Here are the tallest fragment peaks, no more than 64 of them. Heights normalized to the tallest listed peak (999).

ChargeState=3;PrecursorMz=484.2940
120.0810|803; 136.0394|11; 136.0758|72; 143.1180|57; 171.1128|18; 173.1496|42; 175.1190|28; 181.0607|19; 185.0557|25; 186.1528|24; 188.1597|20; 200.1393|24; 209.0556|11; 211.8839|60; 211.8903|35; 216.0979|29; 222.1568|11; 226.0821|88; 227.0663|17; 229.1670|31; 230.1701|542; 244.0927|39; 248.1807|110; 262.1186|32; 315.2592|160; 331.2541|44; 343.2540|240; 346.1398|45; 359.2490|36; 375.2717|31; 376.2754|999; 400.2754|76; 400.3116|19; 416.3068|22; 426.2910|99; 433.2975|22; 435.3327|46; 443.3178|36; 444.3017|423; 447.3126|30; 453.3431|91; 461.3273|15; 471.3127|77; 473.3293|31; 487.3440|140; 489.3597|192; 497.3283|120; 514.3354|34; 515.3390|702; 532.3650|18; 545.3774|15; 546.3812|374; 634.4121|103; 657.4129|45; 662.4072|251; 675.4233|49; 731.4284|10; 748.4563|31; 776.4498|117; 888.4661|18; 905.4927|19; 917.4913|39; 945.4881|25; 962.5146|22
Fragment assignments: 376.2754 = y1, 120.0810 = imm F, 515.3390 = b3, 230.1701 = tag ion, 444.3017 = b2, 546.3812 = y3, 662.4072 = b4, 343.2540 = b1, 489.3597 = y2, 315.2592 = a1, 487.3440 = a3, 497.3283 = b3-H2O, 776.4498 = b5, 634.4121 = a4, 426.2910 = b2-H2O, 226.0821 = internal-NE-H2O, 143.1180 = internal-GL-CO, 675.4233 = y4, 657.4129 = y4-H2O, 244.0927 = internal-NE, 359.2490 = y1-NH3, 262.1186 = internal-FN, 748.4563 = a5, 216.0979 = internal-NE-CO, 945.4881 = b7-NH3, 962.5146 = b7, 416.3068 = a2, 905.4927 = b6, 171.1128 = internal-GL, 888.4661 = b6-NH3
Plausible peptides:
  (+229.16)-ITAFNEGLK(+229.16) - 99%
Modifications: a TMT 6/10/11-plex tag on the N-terminus and a TMT 6/10/11-plex tag on K9
Formula: C61[13C]8H113N13[15N]2O18
Calculated monoisotopic mass: 1449.8597 Da
Backbone bonds with an ion: 8 of 8
Observed mass: 1449.860 Da
Order not fixed by the main ion series: none

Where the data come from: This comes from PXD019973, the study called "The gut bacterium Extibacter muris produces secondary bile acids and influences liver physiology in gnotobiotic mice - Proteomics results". Species of origin: Mus musculus. Sample details: material: liver. Protease for the digest: trypsin. Which instrument? Q Exactive HF.